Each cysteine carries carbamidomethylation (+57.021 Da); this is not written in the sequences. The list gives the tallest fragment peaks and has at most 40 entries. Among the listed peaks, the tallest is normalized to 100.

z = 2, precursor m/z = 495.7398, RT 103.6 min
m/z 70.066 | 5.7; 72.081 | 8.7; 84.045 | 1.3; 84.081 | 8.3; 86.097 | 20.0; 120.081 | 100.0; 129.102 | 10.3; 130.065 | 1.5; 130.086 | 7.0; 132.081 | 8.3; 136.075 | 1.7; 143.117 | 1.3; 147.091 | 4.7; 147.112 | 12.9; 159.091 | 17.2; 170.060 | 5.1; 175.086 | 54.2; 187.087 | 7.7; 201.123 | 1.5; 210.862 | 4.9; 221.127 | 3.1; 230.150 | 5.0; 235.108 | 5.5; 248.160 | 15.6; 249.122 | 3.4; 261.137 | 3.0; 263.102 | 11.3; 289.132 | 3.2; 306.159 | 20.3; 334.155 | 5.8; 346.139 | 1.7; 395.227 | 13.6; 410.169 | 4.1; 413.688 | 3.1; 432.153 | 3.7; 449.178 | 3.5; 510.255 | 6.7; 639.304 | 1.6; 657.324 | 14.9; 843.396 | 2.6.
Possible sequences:
1. FWFDFTK 0.99
Calculated mass: 989.4647 Da | Matched intensity: 66% | Bonds covered: 6 of 6 | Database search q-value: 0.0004 | Measured neutral mass: 989.465 Da | Order not fixed by the main ion series: none
Peak annotations: [(147.112, "y1"), (248.160, "y2"), (395.227, "y3"), (510.255, "y4"), (657.324, "y5"), (843.396, "y6"), (334.155, "b2"), (129.102, "y1-H2O"), (130.086, "y1-NH3"), (230.150, "y2-H2O"), (413.688, "y6-NH3 2+"), (306.159, "a2"), (221.127, "internal-FT-CO"), (235.108, "internal-FD-CO"), (249.122, "internal-FT"), (263.102, "internal-FD"), (410.169, "internal-FDF"), (449.178, "internal-WFD"), (84.081, "Imm-K-NH3"), (120.081, "Imm-F"), (159.091, "Imm-W")]

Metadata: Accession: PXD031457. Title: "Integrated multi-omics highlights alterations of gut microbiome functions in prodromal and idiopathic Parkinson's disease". The sample: organism: human gut metagenome; material: feces. Digestion was done with trypsin. Run on Q Exactive HF.